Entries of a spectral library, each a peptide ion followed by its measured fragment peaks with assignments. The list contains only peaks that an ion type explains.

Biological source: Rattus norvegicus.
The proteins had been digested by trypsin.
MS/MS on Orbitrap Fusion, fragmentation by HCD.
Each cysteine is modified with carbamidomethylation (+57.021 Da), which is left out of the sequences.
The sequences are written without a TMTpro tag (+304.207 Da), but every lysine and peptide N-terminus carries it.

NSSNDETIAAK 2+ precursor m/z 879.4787
Mz:305.215 ab:75.4 ion:intact tag
Mz:419.257 ab:71.8 ion:b1
Mz:451.320 ab:100.0 ion:y1
Mz:505.331 ab:82.2 ion:y2-NH3
Mz:506.289 ab:33.2 ion:b2
Mz:522.357 ab:88.5 ion:y2
Mz:593.395 ab:72.8 ion:y3
Mz:706.480 ab:30.6 ion:y4
Mz:807.530 ab:25.9 ion:y5
Mz:822.392 ab:85.6 ion:b5
Mz:951.433 ab:34.1 ion:b6
Mz:1034.467 ab:23.7 ion:b7-H2O
Mz:1052.479 ab:51.8 ion:b7
Mz:1165.564 ab:29.9 ion:b8
Est. probability: 99%

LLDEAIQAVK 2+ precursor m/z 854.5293
Mz:245.077 ab:4.0 ion:int(DE)
Mz:305.215 ab:41.7 ion:intact tag
Mz:313.187 ab:5.4 ion:int(AIQ)
Mz:316.114 ab:7.5 ion:int(DEA)
Mz:390.304 ab:40.8 ion:a1
Mz:418.299 ab:90.2 ion:b1
Mz:429.199 ab:9.8 ion:int(LDEA)
Mz:451.320 ab:100.0 ion:y1
Mz:503.388 ab:5.2 ion:a2
Mz:531.383 ab:30.4 ion:b2
Mz:550.389 ab:40.0 ion:y2
Mz:621.426 ab:36.7 ion:y3
Mz:646.410 ab:78.6 ion:b3
Mz:731.474 ab:8.3 ion:y4-H2O
Mz:732.457 ab:20.2 ion:y4-NH3
Mz:747.458 ab:9.0 ion:a4
Mz:749.485 ab:23.4 ion:y4
Mz:775.453 ab:62.6 ion:b4
Mz:818.495 ab:9.2 ion:a5
Mz:846.490 ab:91.0 ion:b5
Mz:862.569 ab:12.5 ion:y5
Mz:931.578 ab:9.4 ion:a6
Mz:933.606 ab:8.5 ion:y6
Mz:959.574 ab:44.1 ion:b6
Mz:1062.650 ab:6.6 ion:y7
Mz:1087.633 ab:32.2 ion:b7
Mz:1158.670 ab:19.2 ion:b8
Mz:1177.675 ab:3.8 ion:y8
Mz:1257.737 ab:8.4 ion:b9
Mz:1290.760 ab:3.9 ion:y9
Est. probability: 99%